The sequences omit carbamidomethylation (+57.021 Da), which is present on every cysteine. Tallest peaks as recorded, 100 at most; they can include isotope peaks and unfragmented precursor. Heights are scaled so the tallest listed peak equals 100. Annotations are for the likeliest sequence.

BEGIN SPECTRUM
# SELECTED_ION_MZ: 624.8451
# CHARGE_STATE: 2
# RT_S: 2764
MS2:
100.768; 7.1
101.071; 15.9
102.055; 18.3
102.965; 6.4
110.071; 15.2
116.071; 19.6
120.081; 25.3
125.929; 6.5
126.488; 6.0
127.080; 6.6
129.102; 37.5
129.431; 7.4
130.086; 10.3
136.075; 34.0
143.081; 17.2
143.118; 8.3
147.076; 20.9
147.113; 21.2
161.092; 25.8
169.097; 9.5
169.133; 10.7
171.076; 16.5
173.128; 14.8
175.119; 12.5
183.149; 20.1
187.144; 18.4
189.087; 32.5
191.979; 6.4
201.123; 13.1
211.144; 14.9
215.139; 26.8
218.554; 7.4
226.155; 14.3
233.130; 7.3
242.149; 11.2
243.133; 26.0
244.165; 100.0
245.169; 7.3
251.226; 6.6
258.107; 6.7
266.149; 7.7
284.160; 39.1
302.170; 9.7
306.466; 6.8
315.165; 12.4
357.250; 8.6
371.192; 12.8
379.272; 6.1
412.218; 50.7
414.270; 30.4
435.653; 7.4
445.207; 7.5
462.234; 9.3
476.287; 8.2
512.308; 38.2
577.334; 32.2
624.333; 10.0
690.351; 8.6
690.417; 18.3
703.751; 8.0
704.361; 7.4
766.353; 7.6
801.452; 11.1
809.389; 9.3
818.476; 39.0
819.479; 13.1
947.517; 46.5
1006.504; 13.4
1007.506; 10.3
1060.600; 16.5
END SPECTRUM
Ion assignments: y1+ +K 147.11, y2+ +P 244.17, y3+ +L 357.25, y4+ +G 414.27, y5+ +Y 577.33, y6+ +I 690.42, y7+ +Q 818.48, y8+ +E 947.52, y9+ +L 1060.60, b2+ +ST 189.09, b3+ +L 302.17, y1-H2O+ 129.10, y1-NH3+ 130.09, y2-H2O+ 226.16, y7-NH3+ 801.45, b2-H2O+ 171.08, b3-H2O+ 284.16, a2+ 161.09, int. LP-CO 183.15, int. TL-CO 187.14, int. LP 211.14, int. TL 215.14, int. QI 242.15, int. LE 243.13, int. EQ 258.11, int. LEQ 371.19, int. QIYG 462.23, imm Q 101.07, imm E 102.06, imm Y 136.08, y2+ M+1 245.17, y7+ M+1 819.48
Matches:
1. STLEQIYGLPK (high)
Calculated mass: 1247.6762 Da; Mass error: -0.4 ppm; Share of listed intensity explained: 62%; Bond coverage: 9 of 10; Taxon: Mycobacterium tuberculosis; Cleavage: one end was not made by the enzyme; Stretches of unproven order: S1-T2

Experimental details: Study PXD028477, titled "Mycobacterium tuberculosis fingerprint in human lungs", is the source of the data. Species listed for the study: Homo sapiens and Mycobacterium tuberculosis H37Rv. The sample: material: exhaled breath condensate; extract: total protein, trypsin digest. The protease here was trypsin. Measurements were performed with Q Exactive HF-X as the instrument.